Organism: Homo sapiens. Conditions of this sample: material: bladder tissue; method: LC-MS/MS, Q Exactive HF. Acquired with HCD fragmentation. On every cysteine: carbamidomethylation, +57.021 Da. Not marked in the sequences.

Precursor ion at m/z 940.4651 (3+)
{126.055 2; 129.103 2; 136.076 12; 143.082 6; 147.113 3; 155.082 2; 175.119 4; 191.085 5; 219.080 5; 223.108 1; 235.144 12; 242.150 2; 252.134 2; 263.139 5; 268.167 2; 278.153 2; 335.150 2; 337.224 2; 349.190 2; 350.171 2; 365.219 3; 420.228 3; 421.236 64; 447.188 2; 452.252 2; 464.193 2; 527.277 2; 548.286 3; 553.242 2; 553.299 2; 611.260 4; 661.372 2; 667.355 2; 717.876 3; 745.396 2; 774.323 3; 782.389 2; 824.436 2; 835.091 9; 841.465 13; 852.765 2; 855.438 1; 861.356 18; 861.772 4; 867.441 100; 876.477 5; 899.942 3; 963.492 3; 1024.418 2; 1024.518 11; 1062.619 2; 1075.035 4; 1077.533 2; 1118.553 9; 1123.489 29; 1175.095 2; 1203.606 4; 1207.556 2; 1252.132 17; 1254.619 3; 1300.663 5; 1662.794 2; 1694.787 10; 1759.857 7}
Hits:
  SMPPGLSTPTASQEGAGPVPDPSQPTRR at M+1: 90%
Modified residues: none | Molecular formula: C118H192N36O42S | Cleavages seen: 11 of 27 | Protein: [F-actin]-monooxygenase MICAL1 (MICAL1, Q8TDZ2) | Protein positions: 777-804 | Measured neutral mass: 2818.373 Da (M+1 peak) | Residues whose order the peaks leave open: S1-M2, P9-E14, G15-V19, P20-D21, P22-R27
Peak annotations: 175.119 (y1), 841.465 (y7), 421.236 (y7^2), 527.277 (y9^2), 717.876 (y14^2), 1024.518 (y20^2), 1075.035 (y21^2), 1118.553 (y22^2), 1175.095 (y23^2), 1203.606 (y24^2), 1252.132 (y25^2), 835.091 (y25^3), 1300.663 (y26^2), 867.441 (y26^3), 219.080 (b2), 824.436 (y7-NH3), 191.085 (a2), 252.134 (PPG internal), 268.167 (PGL internal), 365.219 (PPGL internal), 452.252 (PPGLS internal), 553.299 (PPGLST internal), 667.355 (PSQPTR internal)